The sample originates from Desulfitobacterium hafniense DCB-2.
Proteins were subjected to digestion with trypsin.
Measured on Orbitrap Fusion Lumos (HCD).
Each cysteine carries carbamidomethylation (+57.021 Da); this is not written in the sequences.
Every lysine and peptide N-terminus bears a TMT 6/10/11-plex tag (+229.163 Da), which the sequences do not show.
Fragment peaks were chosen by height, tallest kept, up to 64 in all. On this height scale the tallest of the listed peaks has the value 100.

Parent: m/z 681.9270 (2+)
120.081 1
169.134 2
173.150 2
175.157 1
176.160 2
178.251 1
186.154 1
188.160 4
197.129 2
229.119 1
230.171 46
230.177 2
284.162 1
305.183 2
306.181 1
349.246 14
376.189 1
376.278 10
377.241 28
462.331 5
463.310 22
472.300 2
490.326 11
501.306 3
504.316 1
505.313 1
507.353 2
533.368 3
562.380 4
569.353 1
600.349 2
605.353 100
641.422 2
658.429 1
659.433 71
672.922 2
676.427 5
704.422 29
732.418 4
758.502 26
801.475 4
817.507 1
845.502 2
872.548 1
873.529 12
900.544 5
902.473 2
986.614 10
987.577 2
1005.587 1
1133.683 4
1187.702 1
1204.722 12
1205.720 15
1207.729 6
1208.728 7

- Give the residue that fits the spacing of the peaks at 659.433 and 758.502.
  The step is 99.069; valine (V) has residue mass 99.068 and matches it.

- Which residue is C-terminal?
  Lysine [K].

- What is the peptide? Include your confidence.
  * FIDVPVSK: 99%

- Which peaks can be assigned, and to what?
  376.28 -> y1; 463.31 -> y2; 562.38 -> y3; 659.43 -> y4; 758.50 -> y5; 873.53 -> y6; 986.61 -> y7; 377.24 -> b1; 490.33 -> b2; 605.35 -> b3; 704.42 -> b4; 801.48 -> b5; 900.54 -> b6; 987.58 -> b7; 641.42 -> y4-H2O; 349.25 -> a1; 462.33 -> a2; 676.43 -> a4; 872.55 -> a6; 672.92 -> p-H2O++; 169.13 -> int. VP-CO; 197.13 -> int. VP; 229.12 -> int. ID; 284.16 -> int. PVS; 120.08 -> immonium F; 230.17 -> whole tag

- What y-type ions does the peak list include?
  y1, y2, y3, y4, y5, y6 and y7.

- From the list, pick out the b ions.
  b1, b2, b3, b4, b5, b6 and b7.

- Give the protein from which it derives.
  CTP synthase (pyrG, Q24MK9), residues 78 to 85.

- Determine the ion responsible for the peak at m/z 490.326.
  The signal at m/z 490.326 is annotated b2: the first 2 residues (FI), charge 1+.